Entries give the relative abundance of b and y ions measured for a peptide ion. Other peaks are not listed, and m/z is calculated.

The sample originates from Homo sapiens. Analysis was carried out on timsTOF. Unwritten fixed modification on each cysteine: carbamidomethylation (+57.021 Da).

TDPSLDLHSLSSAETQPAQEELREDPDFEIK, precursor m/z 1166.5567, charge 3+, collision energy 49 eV
536.308 ... 11 = y4
742.362 ... 11 = b7
748.388 ... 5 = y6
908.442 ... 11 = y15++
989.971 ... 4 = b19++
992.457 ... 25 = y8
1022.995 ... 33 = y17++
1054.493 ... 28 = b20++
1166.551 ... 100 = y20++
1166.569 ... 36 = b11
1375.641 ... 40 = b25++
1481.681 ... 29 = b27++

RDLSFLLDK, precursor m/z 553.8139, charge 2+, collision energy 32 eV
262.140 ... 100 = y2
375.224 ... 90 = y3
472.251 ... 68 = b4
488.308 ... 70 = y4
619.320 ... 23 = b5
722.408 ... 62 = y6
732.404 ... 82 = b6
845.488 ... 70 = b7
960.515 ... 38 = b8

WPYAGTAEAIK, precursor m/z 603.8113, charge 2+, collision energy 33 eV
260.197 ... 75 = y2
331.234 ... 41 = y3
447.203 ... 41 = b3
460.277 ... 40 = y4
518.240 ... 69 = b4
531.314 ... 31 = y5
632.361 ... 45 = y6
689.383 ... 100 = y7
747.346 ... 65 = b7
760.420 ... 93 = y8
876.389 ... 34 = b8
923.483 ... 98 = y9
947.426 ... 26 = b9
1020.536 ... 34 = y10
1060.510 ... 34 = b10